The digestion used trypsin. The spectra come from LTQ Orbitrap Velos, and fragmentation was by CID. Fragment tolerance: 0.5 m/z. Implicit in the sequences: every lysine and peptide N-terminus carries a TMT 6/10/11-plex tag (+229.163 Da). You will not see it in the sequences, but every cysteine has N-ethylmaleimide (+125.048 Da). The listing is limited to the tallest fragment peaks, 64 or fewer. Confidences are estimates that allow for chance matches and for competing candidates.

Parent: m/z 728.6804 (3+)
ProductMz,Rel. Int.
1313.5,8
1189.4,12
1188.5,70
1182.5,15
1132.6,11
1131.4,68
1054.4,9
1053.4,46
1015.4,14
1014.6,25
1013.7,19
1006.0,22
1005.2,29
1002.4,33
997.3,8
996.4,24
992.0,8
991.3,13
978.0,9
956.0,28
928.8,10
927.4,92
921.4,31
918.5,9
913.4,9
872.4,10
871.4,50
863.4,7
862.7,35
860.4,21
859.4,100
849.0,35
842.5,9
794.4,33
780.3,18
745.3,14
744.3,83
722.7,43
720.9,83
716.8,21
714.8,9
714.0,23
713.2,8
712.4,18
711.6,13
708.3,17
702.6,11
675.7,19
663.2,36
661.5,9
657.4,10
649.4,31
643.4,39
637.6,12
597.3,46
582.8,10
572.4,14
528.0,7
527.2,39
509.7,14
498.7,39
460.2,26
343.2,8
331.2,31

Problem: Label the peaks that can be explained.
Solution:
y3+ +GVR 331.2
y4+ +E 460.2
y5+ +H 597.3
y6+ +F 744.3
y7+ +D 859.4
y8+ +H 996.4
y8++ 498.7
y9+ +G 1053.4
y9++ 527.2
y10+ +E 1182.5
y11+ +M 1313.5
y11++ 657.4
y15++ 921.4
b1+ +I 343.2
b3+ +TQ 572.4
b4+ +A 643.4
b5+ +C 871.4
b6+ +M 1002.4
b7+ +E 1131.4
b8+ +G 1188.5
b9++ +H 663.2
b10++ +D 720.9
b11++ +F 794.4
b12++ +H 862.7
b13++ +E 927.4
b14++ +G 956.0
b14+++ 637.6
y10-H2O++ 582.8
b13-H2O++ 918.5
precursor-H2O+++ 722.7
y6+ isotope 745.3
y7+ isotope 860.4
b5+ isotope 872.4
y8+ isotope 997.3
y9+ isotope 1054.4
b7+ isotope 1132.6
b8+ isotope 1189.4

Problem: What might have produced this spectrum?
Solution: ITQACMEGHDFHEGVR [secure, 99%]

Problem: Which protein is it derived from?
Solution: 3-hydroxyisobutyryl-CoA hydrolase, mitochondrial (Hibch, Q8QZS1), residues 331 to 346.

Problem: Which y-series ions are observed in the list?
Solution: y3, y4, y5, y6, y7, y8, y9, y10, y11 and y15.